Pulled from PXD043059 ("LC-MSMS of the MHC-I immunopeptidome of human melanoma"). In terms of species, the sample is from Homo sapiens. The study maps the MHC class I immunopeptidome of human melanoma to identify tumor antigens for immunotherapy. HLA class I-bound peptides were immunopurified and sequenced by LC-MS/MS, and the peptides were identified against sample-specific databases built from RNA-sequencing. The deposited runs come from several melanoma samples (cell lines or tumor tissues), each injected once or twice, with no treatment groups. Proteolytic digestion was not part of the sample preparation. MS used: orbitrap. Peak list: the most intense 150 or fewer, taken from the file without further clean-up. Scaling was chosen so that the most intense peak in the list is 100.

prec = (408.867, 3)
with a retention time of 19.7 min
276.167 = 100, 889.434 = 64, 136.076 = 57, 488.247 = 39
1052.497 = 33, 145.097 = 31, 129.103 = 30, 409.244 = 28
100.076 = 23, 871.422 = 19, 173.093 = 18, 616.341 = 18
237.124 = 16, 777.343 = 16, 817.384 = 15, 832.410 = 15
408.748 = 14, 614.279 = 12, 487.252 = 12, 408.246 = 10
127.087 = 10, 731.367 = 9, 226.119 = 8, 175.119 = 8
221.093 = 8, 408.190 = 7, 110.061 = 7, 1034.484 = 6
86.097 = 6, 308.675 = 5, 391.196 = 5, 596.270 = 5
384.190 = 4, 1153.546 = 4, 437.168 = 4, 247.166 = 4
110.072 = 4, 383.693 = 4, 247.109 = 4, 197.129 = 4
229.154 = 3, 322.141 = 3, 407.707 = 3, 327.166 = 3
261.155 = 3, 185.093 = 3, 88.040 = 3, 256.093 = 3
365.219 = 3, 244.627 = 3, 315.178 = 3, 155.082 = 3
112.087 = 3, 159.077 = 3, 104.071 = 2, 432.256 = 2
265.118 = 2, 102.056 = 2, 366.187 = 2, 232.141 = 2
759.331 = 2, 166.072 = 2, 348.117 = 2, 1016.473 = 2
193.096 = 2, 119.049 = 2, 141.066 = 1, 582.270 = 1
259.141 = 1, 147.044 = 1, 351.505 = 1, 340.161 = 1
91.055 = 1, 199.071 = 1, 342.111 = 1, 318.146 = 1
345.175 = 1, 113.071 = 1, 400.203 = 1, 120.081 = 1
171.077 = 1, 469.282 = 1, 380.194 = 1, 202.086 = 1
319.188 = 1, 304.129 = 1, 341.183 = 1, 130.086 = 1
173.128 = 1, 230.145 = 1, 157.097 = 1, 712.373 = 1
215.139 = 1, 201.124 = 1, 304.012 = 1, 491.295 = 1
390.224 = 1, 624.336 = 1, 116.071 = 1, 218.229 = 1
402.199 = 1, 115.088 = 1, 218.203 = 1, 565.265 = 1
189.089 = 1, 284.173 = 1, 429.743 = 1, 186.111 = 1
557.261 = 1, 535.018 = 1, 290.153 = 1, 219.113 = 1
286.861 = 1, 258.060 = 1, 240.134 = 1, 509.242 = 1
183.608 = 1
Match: ATYGTDKPDTR (confidence 99%)
PTMs: none; Formula: C51H81N15O20; Calculated mass: 1223.5782 Da; Matched intensity: 64%; Protein match: Aspartate--tRNA ligase, mitochondrial (DARS2, Q6PI48); Residues: 326-336; Precursor neutral mass: 1223.579 Da; Order not fixed by the main ion series: none
Peak assignments: 175.119 [y1]; 276.167 [y2]; 391.196 [y3]; 488.247 [y4]; 244.627 [y4²⁺]; 616.341 [y5]; 308.675 [y5²⁺]; 731.367 [y6]; 366.187 [y6²⁺]; 832.410 [y7]; 889.434 [y8]; 1052.497 [y9]; 351.505 [y9³⁺]; 1153.546 [y10]; 173.093 [b2]; 259.141 [y2-NH3]; 871.422 [y8-H2O]; 1034.484 [y9-H2O]; 155.082 [b2-H2O]; 318.146 [b3-H2O]; 817.384 [b8-NH3]; 145.097 [a2]; 141.066 [GT-H2O internal]; 159.077 [GT internal]; 193.096 [YG-CO internal]; 221.093 [YG internal]; 237.124 [TY-CO internal]; 247.109 [TY-H2O internal]; 265.118 [TY internal]; 304.129 [TYG-H2O internal]; 322.141 [TYG internal]; 327.166 [TDK-H2O internal]; 341.183 [DKP internal]; 345.175 [TDK internal]; 402.199 [GTDK internal]; 437.168 [YGTD internal]; 88.040 [immonium D]; 112.087 [immonium R-NH3]; 136.076 [immonium Y]